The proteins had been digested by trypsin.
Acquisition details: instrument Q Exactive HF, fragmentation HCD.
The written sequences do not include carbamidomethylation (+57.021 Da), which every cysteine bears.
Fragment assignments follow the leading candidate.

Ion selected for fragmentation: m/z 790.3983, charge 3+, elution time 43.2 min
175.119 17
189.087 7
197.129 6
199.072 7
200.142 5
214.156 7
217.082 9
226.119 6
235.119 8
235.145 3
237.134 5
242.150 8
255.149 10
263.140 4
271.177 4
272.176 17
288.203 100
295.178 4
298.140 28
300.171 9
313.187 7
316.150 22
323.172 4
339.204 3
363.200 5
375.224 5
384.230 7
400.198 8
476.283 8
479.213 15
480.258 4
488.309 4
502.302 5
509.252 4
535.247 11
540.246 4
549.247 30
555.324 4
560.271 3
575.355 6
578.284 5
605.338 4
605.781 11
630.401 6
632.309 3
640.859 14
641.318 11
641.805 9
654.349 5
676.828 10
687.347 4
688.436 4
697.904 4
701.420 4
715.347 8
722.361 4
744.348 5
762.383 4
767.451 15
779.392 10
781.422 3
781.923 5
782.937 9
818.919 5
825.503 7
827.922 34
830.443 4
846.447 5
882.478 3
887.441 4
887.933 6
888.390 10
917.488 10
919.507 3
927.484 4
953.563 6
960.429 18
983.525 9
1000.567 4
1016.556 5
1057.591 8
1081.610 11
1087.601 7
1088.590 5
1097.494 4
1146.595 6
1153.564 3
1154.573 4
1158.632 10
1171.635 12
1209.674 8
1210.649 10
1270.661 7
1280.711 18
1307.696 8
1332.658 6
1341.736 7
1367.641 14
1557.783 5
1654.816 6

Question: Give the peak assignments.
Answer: y1 (175.119); a2 (189.087); b2-H2O (199.072); b2 (217.082); internal PQ (226.119); internal HP (235.119); internal VY-CO (235.145); internal VH (237.134); internal VY (263.140); y2-NH3 (271.177); y2 (288.203); b3-H2O (298.140); b3 (316.150); internal PPQ (323.172); y6-H2O(2+) (375.224); y6(2+) (384.230); internal YVH (400.198); b4 (479.213); internal DHKV (480.258); y4 (502.302); internal PPQW (509.252); b5-H2O (560.271); b5 (578.284); y5 (630.401); a6 (687.347); b6 (715.347); y11-NH3(2+) (722.361); b12(2+) (744.348); y6 (767.451); y12(2+) (779.392); y13-H2O(2+) (818.919); y13(2+) (827.922); y7 (882.478); y14-H2O(2+) (887.441); y14-NH3(2+) (887.933); y8 (983.525); y9 (1146.595); y10 (1332.658); y12 (1557.783); y13 (1654.816)

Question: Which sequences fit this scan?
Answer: DTVYVHPPQWYTDHKVDLR, firm

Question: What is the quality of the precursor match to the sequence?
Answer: By calculation the m/z is 790.3940, which means an error of +5.5 ppm.